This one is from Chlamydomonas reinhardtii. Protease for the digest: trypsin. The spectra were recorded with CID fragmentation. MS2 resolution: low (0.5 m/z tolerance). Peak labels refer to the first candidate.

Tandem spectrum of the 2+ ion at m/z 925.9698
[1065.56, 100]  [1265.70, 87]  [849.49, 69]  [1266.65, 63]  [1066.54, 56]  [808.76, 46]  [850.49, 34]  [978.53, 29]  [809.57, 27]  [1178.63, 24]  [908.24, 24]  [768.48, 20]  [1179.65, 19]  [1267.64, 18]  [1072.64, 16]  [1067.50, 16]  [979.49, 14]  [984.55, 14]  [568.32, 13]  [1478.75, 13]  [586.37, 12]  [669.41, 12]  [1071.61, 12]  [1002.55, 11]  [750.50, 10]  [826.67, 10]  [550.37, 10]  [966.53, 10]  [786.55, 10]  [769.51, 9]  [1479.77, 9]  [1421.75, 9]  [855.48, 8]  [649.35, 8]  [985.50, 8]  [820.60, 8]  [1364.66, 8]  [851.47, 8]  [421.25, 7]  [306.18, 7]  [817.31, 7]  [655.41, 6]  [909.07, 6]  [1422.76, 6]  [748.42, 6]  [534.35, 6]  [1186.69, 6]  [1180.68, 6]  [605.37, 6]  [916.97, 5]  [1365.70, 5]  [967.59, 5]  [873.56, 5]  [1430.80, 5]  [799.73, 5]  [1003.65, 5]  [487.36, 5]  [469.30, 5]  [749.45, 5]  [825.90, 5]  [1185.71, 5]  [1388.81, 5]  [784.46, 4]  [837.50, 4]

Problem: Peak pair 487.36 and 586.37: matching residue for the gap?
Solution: Observed 99.01, residue mass 99.07, matched to valine (V).

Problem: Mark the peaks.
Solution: y2 306.18, y3 421.25, b6-H2O 469.30, b6 487.36, y4 534.35, b7-H2O 568.32, b7 586.37, y5 605.37, b8-H2O 655.41, b9-H2O 768.48, b9-H2O 13C 769.51, b9 786.55, y16 2+ 825.90, y7 849.49, y7 13C 850.49, b10-H2O 855.48, b10 873.56, precursor-H2O 2+ 916.97, y8 978.53, y8 13C 979.49, b11-H2O 984.55, b11-H2O 13C 985.50, b11 1002.55, b11 13C 1003.65, y9 1065.56, y9 13C 1066.54, a12 1071.61, y10 1178.63, y10 13C 1179.65, y11 1265.70, y11 13C 1266.65, y12 1364.66, y12 13C 1365.70, y13 1421.75, y13 13C 1422.76, b15 1430.80, y14 1478.75, y14 13C 1479.77

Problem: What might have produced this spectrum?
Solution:
1. VTTAGGVSISEPFALDMR - 99%

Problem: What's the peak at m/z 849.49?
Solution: Peak m/z 849.49 -> y7: the last 7 residues (PFALDMR), charge 1+.

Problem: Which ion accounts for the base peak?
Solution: m/z 1065.56 corresponds to y9, i.e. the last 9 residues (SEPFALDMR), charge 1+.

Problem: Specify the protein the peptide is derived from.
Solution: Proteasome subunit beta (CHLRE_06g280850v5, A8J212), residues 251 to 268.